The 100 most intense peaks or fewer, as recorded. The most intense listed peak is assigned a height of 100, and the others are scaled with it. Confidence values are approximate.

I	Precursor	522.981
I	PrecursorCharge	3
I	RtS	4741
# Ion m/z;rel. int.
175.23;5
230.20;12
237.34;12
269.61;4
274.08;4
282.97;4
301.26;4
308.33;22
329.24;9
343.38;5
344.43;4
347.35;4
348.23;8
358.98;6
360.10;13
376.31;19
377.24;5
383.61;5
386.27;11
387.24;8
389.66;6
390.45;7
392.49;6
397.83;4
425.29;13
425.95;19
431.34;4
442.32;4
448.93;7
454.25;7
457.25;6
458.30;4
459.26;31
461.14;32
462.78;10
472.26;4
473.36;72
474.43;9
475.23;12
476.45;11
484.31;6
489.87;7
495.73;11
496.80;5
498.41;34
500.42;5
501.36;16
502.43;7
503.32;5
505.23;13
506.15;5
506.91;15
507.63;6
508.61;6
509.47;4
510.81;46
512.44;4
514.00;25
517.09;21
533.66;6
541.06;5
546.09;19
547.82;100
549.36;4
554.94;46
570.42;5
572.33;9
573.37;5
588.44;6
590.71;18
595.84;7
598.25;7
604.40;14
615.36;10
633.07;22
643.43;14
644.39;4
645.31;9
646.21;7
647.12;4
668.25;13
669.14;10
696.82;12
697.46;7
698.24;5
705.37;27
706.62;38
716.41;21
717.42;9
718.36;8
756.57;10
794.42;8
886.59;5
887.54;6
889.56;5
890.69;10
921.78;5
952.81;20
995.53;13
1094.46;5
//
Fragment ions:
y1: 175.23
y4: 360.10
y6: 572.33
y7: 643.43
y8: 756.57
b3: 615.36
b3^2+: 308.33
b6^2+: 462.78
b7: 995.53
b7^2+: 498.41
b9^2+: 604.40
b10^2+: 633.07
b12^2+: 696.82
b5-17: 794.42
a2: 431.34
y5^2+ or b2^2+: 230.20
y5 or b2: 459.26
b8^2+ or y11^2+: 554.94
precursor-18^3+: 517.09
y6 iso1: 573.37
y7 iso1: 644.39
What it could be:
1. [TMT6plex]-NDRPVLAIVGAGR	near certain
Backbone bonds with an ion: 7 of 12
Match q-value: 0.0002
Protein match: Short-chain dehydrogenase (PAPYR_4391, A0ABQ8UKA2)
Protein positions: 7-19
Taxon: Paratrimastix pyriformis
Stretches of unproven order: N1-R3, P4-V5, I8-V9, A11-G12

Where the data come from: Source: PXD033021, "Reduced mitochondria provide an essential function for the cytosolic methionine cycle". organism=Paratrimastix pyriformis. Recorded for this sample: material: cells; tmt channels: differential centrifugation subcellular fractions (LOPIT). Digested with trypsin. The instrument in this experiment was Orbitrap Fusion; ions were fragmented by CID. Fragment tolerance: 0.5 m/z.